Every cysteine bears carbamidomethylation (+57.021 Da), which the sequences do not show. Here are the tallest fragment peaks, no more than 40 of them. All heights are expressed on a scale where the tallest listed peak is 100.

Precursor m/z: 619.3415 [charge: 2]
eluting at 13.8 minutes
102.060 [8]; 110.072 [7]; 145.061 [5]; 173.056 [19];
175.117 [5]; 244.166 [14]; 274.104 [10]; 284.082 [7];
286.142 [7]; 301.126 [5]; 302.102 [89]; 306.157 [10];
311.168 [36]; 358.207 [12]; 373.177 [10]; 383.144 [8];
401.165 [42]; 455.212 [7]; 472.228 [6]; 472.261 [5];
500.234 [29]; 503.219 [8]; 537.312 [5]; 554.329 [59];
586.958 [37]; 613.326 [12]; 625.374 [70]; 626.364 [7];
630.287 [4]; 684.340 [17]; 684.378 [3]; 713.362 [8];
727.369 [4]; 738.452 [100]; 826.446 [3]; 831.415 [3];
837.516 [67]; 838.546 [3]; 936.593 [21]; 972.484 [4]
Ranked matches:
  DGEVVLAPVNPK (firm, 99%)
Elemental formula: C55H92N14O18
Monoisotopic mass: 1236.6714 Da
Backbone bonds with an ion: 8 of 11
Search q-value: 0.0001
Residues whose order the peaks leave open: D1-G2, P8-V9, P11-K12
Fragment annotation:
* 145.061 = a2
* 173.056 = b2
* 244.166 = y2
* 274.104 = a3
* 284.082 = b3-18
* 286.142 = internal-GEV
* 302.102 = b3
* 358.207 = y3
* 401.165 = b4
* 500.234 = b5
* 537.312 = y5-17
* 554.329 = y5
* 613.326 = b6
* 625.374 = y6
* 738.452 = y7
* 837.516 = y8
* 936.593 = y9

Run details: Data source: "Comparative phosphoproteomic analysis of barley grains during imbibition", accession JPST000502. Experimental condition: organism: Hordeum vulgare; strain: Golden Promise; material: embryo; extract: phosphopeptide enrichment (HAMMOC, titania). Proteins were cut into peptides with trypsin. Which instrument? TripleTOF 5600.